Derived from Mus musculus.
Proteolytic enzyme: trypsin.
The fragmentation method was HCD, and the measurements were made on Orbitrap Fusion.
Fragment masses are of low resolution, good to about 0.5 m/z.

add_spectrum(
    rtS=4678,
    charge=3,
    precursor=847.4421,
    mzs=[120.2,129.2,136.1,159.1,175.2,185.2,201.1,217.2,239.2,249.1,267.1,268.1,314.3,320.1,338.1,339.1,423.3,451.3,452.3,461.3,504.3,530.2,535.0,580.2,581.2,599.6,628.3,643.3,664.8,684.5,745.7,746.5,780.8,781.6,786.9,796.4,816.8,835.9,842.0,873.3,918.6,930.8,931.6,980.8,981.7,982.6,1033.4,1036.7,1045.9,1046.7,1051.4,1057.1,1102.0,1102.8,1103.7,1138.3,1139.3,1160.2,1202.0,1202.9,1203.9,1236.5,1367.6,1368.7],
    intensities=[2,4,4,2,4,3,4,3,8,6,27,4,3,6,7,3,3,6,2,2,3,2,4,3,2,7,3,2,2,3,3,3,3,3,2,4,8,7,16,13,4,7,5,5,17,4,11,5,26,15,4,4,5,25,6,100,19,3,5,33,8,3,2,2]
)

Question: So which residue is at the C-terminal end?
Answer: R, arginine.

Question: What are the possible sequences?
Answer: HEAIETDIAAYEERVQAVVAVAR [99%]

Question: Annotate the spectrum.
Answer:
b2+: 267.1
y19++: 1045.9
y16++: 873.3
b10-H2O+: 1033.4
a2+: 239.2
y17++: 930.8
b3+: 338.1
b2-H2O+: 249.1
b4+: 451.3
b3-H2O+: 320.1
y20++: 1102.0
y1+: 175.2
b7+: 796.4
y10++: 535.0
b10+: 1051.4
Imm-Y: 136.1
b5+: 580.2
y13++: 745.7
b4+ M+1: 452.3

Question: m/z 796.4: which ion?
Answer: m/z 796.4 is identified as b7+, representing the first 7 residues (HEAIETD), charge 1+.

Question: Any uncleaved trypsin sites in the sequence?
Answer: 1, located after R14.

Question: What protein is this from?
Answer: Spectrin beta chain, non-erythrocytic 1 (Sptbn1, Q62261), residues 464 to 486.

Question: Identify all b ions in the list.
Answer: b2, b3, b4, b5, b7 and b10.